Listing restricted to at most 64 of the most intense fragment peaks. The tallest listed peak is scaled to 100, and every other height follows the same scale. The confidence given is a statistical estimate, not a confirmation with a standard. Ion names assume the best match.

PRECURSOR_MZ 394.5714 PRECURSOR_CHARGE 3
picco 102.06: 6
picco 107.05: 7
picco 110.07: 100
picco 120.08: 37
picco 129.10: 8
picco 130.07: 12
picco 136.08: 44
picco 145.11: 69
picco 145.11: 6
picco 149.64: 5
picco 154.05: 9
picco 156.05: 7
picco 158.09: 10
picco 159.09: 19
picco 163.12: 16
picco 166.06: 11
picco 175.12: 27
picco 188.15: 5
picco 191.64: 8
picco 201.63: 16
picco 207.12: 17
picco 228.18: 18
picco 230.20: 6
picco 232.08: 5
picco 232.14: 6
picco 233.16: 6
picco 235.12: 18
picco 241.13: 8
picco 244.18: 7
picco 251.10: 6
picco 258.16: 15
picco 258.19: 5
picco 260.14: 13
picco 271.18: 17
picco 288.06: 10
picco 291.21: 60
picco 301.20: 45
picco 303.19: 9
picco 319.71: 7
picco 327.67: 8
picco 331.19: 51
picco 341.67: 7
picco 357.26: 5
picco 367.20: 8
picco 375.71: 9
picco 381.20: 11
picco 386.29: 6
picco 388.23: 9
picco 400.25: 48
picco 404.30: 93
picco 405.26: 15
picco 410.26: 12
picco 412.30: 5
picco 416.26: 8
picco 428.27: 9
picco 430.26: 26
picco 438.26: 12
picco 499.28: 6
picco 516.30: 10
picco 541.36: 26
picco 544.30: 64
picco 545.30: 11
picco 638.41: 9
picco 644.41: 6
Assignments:
404.30  y2 +K[iTRAQ4plex]L
541.36  y3 +H
271.18  y3 2+
638.41  y4 +P
319.71  y4 2+
331.19  b1 +[iTRAQ4plex]-W
430.26  b2 +V
544.30  b3 +N
386.29  y2-H2O
381.20  b5-NH3 2+
303.19  a1
516.30  a3
110.07  H immonium
159.09  W immonium
145.11  intact tag
Potential peptides: {"[iTRAQ4plex]-WVNPHK[iTRAQ4plex]L": "probable, 95%"}
Calculated monoisotopic mass: 1180.6960 Da
Explained intensity: 44%
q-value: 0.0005
Protein: Glucose-6-phosphate 1-dehydrogenase X (G6pdx, Q00612)
Protein positions: 509-515

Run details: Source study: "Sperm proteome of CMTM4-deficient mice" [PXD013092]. The analysed material came from Mus musculus. Conditions of this sample: material: sperm; itraq mix: Cmtm4 knockout and wild type. Enzymatic digestion was performed using trypsin. The instrument in this experiment was Q Exactive.